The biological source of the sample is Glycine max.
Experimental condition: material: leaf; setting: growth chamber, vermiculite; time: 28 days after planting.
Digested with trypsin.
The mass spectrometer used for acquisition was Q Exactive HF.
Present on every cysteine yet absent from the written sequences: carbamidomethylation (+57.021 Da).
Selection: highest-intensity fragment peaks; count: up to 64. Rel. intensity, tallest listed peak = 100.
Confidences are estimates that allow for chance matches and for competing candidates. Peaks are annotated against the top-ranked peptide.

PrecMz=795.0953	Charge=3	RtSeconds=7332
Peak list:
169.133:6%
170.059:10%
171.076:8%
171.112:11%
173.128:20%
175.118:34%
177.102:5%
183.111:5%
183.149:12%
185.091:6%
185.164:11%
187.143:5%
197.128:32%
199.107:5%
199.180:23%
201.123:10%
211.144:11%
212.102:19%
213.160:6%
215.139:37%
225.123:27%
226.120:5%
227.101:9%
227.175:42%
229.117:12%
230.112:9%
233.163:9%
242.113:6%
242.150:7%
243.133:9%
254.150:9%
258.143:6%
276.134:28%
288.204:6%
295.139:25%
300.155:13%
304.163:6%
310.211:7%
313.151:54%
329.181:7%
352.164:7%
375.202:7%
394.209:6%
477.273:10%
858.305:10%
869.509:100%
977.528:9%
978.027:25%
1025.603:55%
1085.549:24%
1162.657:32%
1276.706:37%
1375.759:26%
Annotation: 175.118 is y1 +R, 288.204 is y2 +L, 869.509 is y7, 1025.603 is y9 +GV, 1162.657 is y10 +H, 1276.706 is y11 +N, 1375.759 is y12 +V, 977.528 is y17++, 230.112 is b3 +AAS, 212.102 is b3-H2O, 313.151 is b4-H2O, 169.133 is VP-CO internal, 173.128 is TV-CO internal, 183.111 is TV-H2O internal, 197.128 is VP internal, 199.107 is PE-CO internal, 199.180 is LL-CO internal, 201.123 is TV internal, 215.139 is EL-CO internal, 225.123 is EL-H2O internal, 227.101 is PE internal, 227.175 is LL internal, 243.133 is EL internal, 254.150 is GVP internal, 258.143 is TVG internal, 276.134 is FQ internal, 304.163 is VGF internal, 352.164 is GFF internal, 375.202 is FQV internal
Peptide matches:
#1 AASTVGFFQVVNHGVPEELLLR, probability 0.90
Molecular formula: C109H171N29O31
Protein's organism: Glycine max
Residues the ladder does not order: A1-S3, T4-V5, G6-V10, G14-V15, P16-L20